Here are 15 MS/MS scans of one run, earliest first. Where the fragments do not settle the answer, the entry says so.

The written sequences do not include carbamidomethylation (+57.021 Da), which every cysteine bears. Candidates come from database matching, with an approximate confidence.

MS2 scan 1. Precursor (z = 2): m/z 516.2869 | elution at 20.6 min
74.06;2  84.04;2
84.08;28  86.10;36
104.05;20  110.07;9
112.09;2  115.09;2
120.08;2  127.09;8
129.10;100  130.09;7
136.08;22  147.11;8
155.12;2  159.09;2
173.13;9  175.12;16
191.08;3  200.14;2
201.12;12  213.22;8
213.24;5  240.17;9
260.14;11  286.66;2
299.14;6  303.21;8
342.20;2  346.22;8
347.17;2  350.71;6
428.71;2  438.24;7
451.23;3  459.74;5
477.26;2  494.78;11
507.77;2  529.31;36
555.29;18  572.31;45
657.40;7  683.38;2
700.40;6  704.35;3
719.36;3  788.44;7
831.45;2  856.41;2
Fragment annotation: 84.04 [E-H2O immonium] | 84.08 [K-NH3 immonium] | 86.10 [L/I immonium] | 104.05 [M immonium] | 112.09 [R-NH3 immonium] | 173.13 [a2] | 175.12 [y1] | 201.12 [b2] | 286.66 [y4^2+] | 342.20 [y5-NH3^2+] | 346.22 [y2] | 347.17 [internal SMK] | 350.71 [y5^2+] | 451.23 [y7-NH3^2+] | 459.74 [y7^2+] | 507.77 [precursor-NH3^2+] | 555.29 [y4-NH3] | 572.31 [y4] | 683.38 [y5-NH3] | 700.40 [y5] | 831.45 [y6]
Candidate: LSMKPEK(carb)R
How sure: 85%
Close rivals: other - 15%
Cleavages seen: 6 of 7
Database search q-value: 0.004

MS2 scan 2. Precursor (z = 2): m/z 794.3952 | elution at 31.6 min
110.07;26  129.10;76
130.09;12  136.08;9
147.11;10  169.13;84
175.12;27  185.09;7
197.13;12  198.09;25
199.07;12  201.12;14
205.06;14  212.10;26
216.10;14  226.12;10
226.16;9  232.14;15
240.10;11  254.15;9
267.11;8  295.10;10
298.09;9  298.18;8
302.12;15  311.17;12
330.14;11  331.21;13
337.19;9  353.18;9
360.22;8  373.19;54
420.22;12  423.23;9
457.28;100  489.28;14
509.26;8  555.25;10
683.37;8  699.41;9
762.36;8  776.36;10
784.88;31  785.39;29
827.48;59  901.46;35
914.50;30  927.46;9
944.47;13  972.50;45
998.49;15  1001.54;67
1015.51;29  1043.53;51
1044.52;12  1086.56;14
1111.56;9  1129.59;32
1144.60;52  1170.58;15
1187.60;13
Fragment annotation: 129.10 [y1-H2O] | 130.09 [y1-NH3] | 147.11 [y1] | 205.06 [b2] | 254.15 [internal GPV] | 298.18 [internal PVT] | 302.12 [b3] | 311.17 [internal PNV] | 337.19 [b4-CH4SO] | 360.22 [y3] | 420.22 [y7-H2O^2+] | 457.28 [y4] | 555.25 [b6-H2O] | 785.39 [precursor-H2O^2+] | 927.46 [y8-NH3] | 944.47 [y8] | 998.49 [y9-NH3] | 1015.51 [y9] | 1086.56 [y10] | 1170.58 [y11-NH3] | 1187.60 [y11]
Candidate: M(ox)GPVTAASDNK(carb)PNVK
How sure: 70%
Close rivals: other - 30%

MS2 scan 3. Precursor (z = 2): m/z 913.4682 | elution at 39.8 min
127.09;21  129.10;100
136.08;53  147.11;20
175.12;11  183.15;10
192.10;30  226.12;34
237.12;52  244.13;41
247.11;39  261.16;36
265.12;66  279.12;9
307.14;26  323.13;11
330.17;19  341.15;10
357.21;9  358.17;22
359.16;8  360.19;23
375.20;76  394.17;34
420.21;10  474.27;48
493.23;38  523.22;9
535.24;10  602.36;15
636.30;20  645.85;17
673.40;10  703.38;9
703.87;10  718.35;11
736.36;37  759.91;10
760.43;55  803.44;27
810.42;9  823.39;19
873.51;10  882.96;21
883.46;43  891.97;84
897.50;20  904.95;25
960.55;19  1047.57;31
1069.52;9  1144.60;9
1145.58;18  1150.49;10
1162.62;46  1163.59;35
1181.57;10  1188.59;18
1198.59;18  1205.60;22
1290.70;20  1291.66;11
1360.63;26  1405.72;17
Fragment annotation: -
Candidate: no peptide assigned

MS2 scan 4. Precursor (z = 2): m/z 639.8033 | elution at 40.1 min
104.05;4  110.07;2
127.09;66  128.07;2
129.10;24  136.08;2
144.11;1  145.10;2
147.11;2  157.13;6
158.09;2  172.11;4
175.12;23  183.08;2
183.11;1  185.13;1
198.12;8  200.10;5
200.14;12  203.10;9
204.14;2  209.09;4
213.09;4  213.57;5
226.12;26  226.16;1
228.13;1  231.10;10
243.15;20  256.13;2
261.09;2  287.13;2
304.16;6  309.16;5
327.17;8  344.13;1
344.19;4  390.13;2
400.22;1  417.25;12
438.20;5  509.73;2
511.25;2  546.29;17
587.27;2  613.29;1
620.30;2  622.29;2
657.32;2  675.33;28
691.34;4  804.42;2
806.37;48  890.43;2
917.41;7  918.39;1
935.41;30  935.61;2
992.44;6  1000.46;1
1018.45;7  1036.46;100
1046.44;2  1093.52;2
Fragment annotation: 104.05 [M immonium] | 158.09 [y1-NH3] | 175.12 [y1] | 203.10 [internal TE-CO] | 213.09 [internal TE-H2O] | 226.12 [b2-NH3] | 231.10 [internal TE] | 243.15 [b2] | 261.09 [internal EM] | 287.13 [y2-NH3] | 304.16 [y2] | 327.17 [b3-NH3] | 344.19 [b3] | 390.13 [internal EME] | 400.22 [y3-NH3] | 417.25 [y3] | 509.73 [y8-H2O^2+] | 546.29 [y4] | 657.32 [y5-H2O] | 675.33 [y5] | 806.37 [y6] | 917.41 [y7-H2O] | 918.39 [y7-NH3] | 935.41 [y7] | 1018.45 [y8-H2O] | 1036.46 [y8]
Candidate: AK(carb)TEMEELER
How sure: 85%
Close rivals: other - 15%
Cleavages seen: 8 of 9
Organism: Dreissena polymorpha

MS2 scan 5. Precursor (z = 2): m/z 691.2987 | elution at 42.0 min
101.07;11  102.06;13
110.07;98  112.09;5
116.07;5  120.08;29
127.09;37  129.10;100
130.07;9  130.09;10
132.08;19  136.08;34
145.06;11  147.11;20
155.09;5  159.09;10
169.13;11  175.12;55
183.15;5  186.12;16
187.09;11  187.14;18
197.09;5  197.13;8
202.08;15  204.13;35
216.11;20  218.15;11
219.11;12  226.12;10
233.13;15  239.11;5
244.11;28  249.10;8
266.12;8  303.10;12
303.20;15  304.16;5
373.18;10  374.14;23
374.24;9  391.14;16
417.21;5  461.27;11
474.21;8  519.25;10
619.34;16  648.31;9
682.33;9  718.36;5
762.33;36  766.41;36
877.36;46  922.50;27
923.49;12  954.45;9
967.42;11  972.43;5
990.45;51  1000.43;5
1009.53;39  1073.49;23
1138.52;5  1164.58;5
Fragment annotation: 102.06 [E immonium] | 112.09 [R-NH3 immonium] | 159.09 [W immonium] | 175.12 [y1] | 216.11 [a2] | 244.11 [b2] | 304.16 [y2] | 391.14 [b3] | 519.25 [y4] | 762.33 [y6] | 877.36 [y7] | 990.45 [y8] | 1073.49 [y9-CH4SO]
Candidate: GWM(ox)LDNENTER as its M+1 isotope
How sure: 99%
Cleavages seen: 7 of 10
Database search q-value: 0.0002
Organism: Dreissena polymorpha

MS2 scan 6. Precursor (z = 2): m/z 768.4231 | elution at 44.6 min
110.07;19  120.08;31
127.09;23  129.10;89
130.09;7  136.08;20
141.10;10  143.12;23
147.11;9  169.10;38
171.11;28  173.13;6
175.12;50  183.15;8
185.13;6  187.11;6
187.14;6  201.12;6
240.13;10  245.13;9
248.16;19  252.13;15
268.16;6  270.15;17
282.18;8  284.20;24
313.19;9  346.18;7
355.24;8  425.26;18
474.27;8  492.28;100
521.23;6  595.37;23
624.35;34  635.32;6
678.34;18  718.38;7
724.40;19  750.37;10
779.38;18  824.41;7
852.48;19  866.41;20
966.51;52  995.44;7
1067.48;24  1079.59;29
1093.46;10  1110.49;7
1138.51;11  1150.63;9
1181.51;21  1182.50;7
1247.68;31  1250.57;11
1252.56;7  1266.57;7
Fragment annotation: 110.07 [H immonium] | 169.10 [b2-H2O] | 175.12 [y1] | 187.11 [b2] | 270.15 [b3-H2O] | 282.18 [internal PAI] | 425.26 [y3] | 595.37 [y5] | 624.35 [y11^2+] | 718.38 [y13^2+] | 724.40 [y6] | 852.48 [y7] | 966.51 [y8] | 1079.59 [y9] | 1150.63 [y10] | 1247.68 [y11]
Candidate: VSTPAINQEGIHIR as its M+1 isotope
How sure: 99%
Cleavages seen: 11 of 13
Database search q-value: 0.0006
Organism: Dreissena polymorpha

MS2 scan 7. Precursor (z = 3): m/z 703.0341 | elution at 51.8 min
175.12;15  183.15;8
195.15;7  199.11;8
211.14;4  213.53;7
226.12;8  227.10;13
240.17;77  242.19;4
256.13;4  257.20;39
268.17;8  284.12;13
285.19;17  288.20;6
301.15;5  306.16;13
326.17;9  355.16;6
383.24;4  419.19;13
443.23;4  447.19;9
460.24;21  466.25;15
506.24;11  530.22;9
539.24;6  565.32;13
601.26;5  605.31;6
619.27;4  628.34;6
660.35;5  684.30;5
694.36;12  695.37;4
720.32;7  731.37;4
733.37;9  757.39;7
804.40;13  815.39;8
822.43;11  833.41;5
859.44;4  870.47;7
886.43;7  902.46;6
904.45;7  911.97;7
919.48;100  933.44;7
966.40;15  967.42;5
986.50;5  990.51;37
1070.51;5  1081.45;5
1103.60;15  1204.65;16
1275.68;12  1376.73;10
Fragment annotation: 175.12 [y1] | 183.15 [internal IP-CO] | 199.11 [internal PE-CO] | 211.14 [internal IP] | 226.12 [internal PQ] | 227.10 [internal PE] | 257.20 [a2] | 268.17 [b2-NH3] | 284.12 [internal PEG] | 285.19 [b2] | 355.16 [internal PQE] | 443.23 [b8-H2O^2+] | 447.19 [internal PEGY] | 460.24 [y8^2+] | 466.25 [y4] | 565.32 [y5] | 619.27 [internal PEGYTA] | 694.36 [y6] | 731.37 [b6] | 815.39 [b7-NH3] | 822.43 [y7] | 886.43 [b8-NH3] | 902.46 [y8-NH3] | 911.97 [y17^2+] | 919.48 [y8] | 986.50 [b9-H2O] | 990.51 [y9] | 1103.60 [y10] | 1204.65 [y11] | 1275.68 [y12] | 1376.73 [y13]
Candidate: K(carb)IPEGYTATLAPQEVGPHR
How sure: 50%
Close rivals: (carb)-KIPEGYTATLAPQEVGPHR - 40%
Organism: Dreissena polymorpha

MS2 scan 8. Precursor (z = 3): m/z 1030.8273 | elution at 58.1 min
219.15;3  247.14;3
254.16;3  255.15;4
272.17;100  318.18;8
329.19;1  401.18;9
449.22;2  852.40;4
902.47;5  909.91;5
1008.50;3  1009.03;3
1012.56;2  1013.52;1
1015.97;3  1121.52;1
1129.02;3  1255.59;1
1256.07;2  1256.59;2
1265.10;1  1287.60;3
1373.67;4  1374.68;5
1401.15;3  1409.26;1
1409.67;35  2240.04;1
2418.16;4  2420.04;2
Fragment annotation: 219.15 [a2] | 247.14 [b2] | 254.16 [y2-H2O] | 255.15 [y2-NH3] | 272.17 [y2] | 318.18 [b3] | 401.18 [internal DER] | 449.22 [b4] | 1255.59 [y23-H2O^2+] | 1256.07 [y23-NH3^2+] | 1265.10 [b24-H2O^2+] | 1401.15 [b26-NH3^2+] | 1409.67 [b26^2+] | 2418.16 [b23]
Candidate: FVAMLPEPDDRVSNNSLSVSSGDERDPR as its M+1 isotope
How sure: 60%
Close rivals: other - 40%

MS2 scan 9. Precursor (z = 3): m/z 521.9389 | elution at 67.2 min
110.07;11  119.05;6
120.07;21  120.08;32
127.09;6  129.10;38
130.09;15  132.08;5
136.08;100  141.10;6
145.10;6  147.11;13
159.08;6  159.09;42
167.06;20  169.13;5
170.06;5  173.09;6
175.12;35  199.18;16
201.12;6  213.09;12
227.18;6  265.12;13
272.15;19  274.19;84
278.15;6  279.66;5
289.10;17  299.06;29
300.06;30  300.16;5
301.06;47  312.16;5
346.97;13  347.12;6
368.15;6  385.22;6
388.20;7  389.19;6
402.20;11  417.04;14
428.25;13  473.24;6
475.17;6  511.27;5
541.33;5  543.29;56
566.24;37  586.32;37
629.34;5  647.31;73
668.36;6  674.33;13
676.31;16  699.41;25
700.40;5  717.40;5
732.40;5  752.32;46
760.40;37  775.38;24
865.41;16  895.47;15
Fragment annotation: 120.08 [F immonium] | 175.12 [y1] | 272.15 [y5^2+] | 274.19 [y2] | 312.16 [internal PDV] | 388.20 [b7^2+] | 543.29 [y5] | 674.33 [y6] | 676.31 [b6] | 775.38 [b7]
Candidate: KMGFPDVIMPGDVR as its M+2 isotope
How sure: 80%
Close rivals: other - 20%

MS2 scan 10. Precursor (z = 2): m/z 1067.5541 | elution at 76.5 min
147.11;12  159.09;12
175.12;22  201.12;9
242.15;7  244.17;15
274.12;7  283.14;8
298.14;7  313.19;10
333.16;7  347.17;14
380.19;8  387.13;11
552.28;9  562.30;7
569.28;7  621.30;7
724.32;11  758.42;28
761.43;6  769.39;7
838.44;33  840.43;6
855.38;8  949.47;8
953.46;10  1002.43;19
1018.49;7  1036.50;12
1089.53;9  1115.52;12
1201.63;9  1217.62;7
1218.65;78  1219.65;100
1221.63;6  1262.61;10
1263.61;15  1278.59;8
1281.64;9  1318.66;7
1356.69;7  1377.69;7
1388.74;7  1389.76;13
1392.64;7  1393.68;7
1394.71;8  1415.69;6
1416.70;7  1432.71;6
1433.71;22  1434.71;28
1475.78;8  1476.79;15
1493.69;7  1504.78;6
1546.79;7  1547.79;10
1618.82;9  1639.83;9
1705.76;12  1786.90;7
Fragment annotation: 175.12 [y1] | 347.17 [b3] | 562.30 [y5] | 758.42 [y7] | 1201.63 [y11-NH3] | 1218.65 [y11] | 1219.65 [y11 isotope] | 1388.74 [y13] | 1475.78 [y14] | 1476.79 [y14 isotope] | 1639.83 [b15-H2O]
Candidate: FAQFYSGIPYTVPVSSVNR as its M+2 isotope
How sure: 90%
Cleavages seen: 7 of 18
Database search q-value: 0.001
Organism: Dreissena polymorpha

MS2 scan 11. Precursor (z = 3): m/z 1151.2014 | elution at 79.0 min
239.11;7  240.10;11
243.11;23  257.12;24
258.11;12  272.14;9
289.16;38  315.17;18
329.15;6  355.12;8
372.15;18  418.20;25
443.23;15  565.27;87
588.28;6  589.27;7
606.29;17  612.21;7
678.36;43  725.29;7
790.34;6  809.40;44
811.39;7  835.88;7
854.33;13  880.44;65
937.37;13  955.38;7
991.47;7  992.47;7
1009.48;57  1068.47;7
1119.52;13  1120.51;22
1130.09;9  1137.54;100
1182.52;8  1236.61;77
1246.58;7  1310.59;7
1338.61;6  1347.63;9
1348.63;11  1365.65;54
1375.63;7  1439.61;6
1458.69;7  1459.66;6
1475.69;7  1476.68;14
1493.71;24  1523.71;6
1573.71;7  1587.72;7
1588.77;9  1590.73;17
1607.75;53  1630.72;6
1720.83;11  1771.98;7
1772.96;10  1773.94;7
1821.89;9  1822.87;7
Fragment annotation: 240.10 [internal QE-H2O] | 243.11 [internal NQ] | 257.12 [internal QQ] | 258.11 [internal QE] | 272.14 [y2-NH3] | 289.16 [y2] | 315.17 [b3] | 329.15 [internal QEA] | 372.15 [internal NQE] | 418.20 [y3] | 443.23 [b4] | 565.27 [y4] | 588.28 [b5-H2O] | 606.29 [b5] | 612.21 [internal PHM(ox)DD] | 678.36 [y5] | 725.29 [internal PHM(ox)DDL] | 809.40 [y6] | 880.44 [y7] | 991.47 [y8-H2O] | 1009.48 [y8] | 1119.52 [y9-H2O] | 1120.51 [y9-NH3] | 1137.54 [y9] | 1236.61 [y10] | 1347.63 [y11-H2O] | 1348.63 [y11-NH3] | 1365.65 [y11] | 1475.69 [y12-H2O] | 1476.68 [y12-NH3] | 1493.71 [y12] | 1573.71 [b26-NH3^2+] | 1590.73 [y13-NH3] | 1607.75 [y13] | 1630.72 [b13] | 1720.83 [y14] | 1821.89 [y15]
Candidate: SVQQYK(carb)PHM(ox)DDLETINQEVQEAMIFENR
How sure: 85%
Close rivals: other - 15%
Cleavages seen: 17 of 27
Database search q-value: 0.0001
Organism: Dreissena polymorpha

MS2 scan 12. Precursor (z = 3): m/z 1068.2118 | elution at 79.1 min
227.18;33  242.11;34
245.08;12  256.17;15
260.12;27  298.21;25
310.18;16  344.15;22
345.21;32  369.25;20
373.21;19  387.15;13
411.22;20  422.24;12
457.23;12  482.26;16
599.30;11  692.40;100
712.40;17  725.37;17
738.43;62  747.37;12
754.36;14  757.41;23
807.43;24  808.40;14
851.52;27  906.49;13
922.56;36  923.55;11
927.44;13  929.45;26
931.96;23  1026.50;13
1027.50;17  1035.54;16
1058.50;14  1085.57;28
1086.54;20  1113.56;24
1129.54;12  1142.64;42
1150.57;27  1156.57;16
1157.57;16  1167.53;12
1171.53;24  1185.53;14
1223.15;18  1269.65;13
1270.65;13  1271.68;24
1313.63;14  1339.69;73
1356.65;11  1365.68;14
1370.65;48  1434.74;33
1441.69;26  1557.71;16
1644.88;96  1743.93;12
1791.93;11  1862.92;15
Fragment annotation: 227.18 [b2] | 256.17 [internal LAA] | 298.21 [b3] | 310.18 [y2] | 344.15 [internal LDD] | 369.25 [b4] | 387.15 [internal PSSD] | 411.22 [y3] | 422.24 [internal PPNL] | 457.23 [internal LDDL] | 482.26 [y4] | 692.40 [y6] | 712.40 [b7] | 807.43 [y7] | 906.49 [y8] | 931.96 [y17^2+] | 1035.54 [y9] | 1150.57 [y10] | 1313.63 [y11] | 1370.65 [y12] | 1441.69 [y13] | 1743.93 [b17-NH3] | 1862.92 [y17]
Candidate: ILAALDDLKPSSDPPNLAGYDEVDPLATYK as its M+1 isotope
How sure: 99%
Cleavages seen: 16 of 29
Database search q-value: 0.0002
Organism: Dreissena polymorpha

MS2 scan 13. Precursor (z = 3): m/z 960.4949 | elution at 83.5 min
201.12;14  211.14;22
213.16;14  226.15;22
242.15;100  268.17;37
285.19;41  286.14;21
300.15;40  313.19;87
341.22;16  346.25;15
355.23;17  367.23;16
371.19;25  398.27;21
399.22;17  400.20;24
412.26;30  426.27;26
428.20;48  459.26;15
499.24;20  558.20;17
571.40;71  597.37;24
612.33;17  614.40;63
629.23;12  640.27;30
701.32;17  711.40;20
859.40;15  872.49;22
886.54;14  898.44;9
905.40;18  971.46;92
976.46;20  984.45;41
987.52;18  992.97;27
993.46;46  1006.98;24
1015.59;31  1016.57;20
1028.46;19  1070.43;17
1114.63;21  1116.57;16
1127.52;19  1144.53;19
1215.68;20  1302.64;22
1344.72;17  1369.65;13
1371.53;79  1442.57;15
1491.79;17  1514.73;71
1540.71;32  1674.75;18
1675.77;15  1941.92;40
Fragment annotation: 886.54 [y8] | 1015.59 [y9] | 1028.46 [b8-NH3] | 1114.63 [y10] | 1127.52 [b9-NH3] | 1144.53 [b9] | 1215.68 [y11] | 1344.72 [y12] | 1369.65 [b11-NH3] | 1491.79 [y13]
Candidate: QHNFQWFGVLEFETVEEAQAVLKK as its M+2 isotope
How sure: 80%
Close rivals: other - 20%

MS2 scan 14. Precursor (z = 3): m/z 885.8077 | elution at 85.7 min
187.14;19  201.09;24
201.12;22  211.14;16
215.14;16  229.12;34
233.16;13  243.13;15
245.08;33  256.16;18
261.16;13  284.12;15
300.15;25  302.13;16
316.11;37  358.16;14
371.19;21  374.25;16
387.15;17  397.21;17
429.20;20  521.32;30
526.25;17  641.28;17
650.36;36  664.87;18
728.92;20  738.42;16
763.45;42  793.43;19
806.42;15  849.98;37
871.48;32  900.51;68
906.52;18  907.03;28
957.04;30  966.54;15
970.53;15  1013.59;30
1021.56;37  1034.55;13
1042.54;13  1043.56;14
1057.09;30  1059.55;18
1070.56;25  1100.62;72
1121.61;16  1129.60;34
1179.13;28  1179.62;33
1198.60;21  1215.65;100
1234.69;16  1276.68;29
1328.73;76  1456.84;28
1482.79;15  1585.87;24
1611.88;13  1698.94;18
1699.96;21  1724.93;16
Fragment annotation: -
Candidate: unassigned

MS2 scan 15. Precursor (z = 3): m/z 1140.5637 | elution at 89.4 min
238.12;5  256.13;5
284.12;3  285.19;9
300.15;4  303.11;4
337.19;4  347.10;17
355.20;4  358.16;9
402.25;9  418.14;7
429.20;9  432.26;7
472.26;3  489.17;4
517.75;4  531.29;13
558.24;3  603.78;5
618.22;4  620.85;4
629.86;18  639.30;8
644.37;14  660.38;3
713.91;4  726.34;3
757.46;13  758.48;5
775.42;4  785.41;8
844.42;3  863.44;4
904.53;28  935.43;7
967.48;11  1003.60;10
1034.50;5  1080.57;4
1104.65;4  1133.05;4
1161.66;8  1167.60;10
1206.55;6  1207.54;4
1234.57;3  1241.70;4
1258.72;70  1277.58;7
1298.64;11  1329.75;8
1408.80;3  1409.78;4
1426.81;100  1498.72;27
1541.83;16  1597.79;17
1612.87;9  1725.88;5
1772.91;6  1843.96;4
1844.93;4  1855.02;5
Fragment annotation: 238.12 [internal PGT-H2O] | 256.13 [internal PGT] | 284.12 [internal ADP] | 285.19 [b2] | 300.15 [internal AVE] | 303.11 [internal AAC] | 347.10 [internal CAD] | 355.20 [internal PGTV] | 402.25 [y3] | 418.14 [internal ACAD] | 432.26 [b3] | 517.75 [b8^2+] | 531.29 [y4] | 603.78 [b10^2+] | 620.85 [y11-H2O^2+] | 629.86 [y11^2+] | 639.30 [b11^2+] | 644.37 [y5] | 660.38 [b5] | 713.91 [y13^2+] | 757.46 [y6] | 904.53 [y7] | 935.43 [b7] | 1003.60 [y8] | 1034.50 [b8] | 1104.65 [y9] | 1161.66 [y10] | 1206.55 [b10] | 1241.70 [y11-NH3] | 1258.72 [y11] | 1277.58 [b11] | 1329.75 [y12] | 1408.80 [y13-H2O] | 1409.78 [y13-NH3] | 1426.81 [y13] | 1541.83 [y14] | 1612.87 [y15] | 1772.91 [y16]
Candidate: IK(carb)FLDDCVGDAVEAACADPAPGTVFLLENLR
How sure: 60%
Close rivals: (carb)-IKFLDDCVGDAVEAACADPAPGTVFLLENLR - 30%
Organism: Dreissena polymorpha

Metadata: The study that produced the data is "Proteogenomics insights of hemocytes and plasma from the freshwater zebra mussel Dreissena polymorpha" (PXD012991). This sample is of Dreissena polymorpha origin. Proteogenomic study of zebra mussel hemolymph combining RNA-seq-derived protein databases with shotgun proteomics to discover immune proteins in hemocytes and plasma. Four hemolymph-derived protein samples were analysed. Digestion protease: trypsin. The experiment used Q Exactive as its mass spectrometer.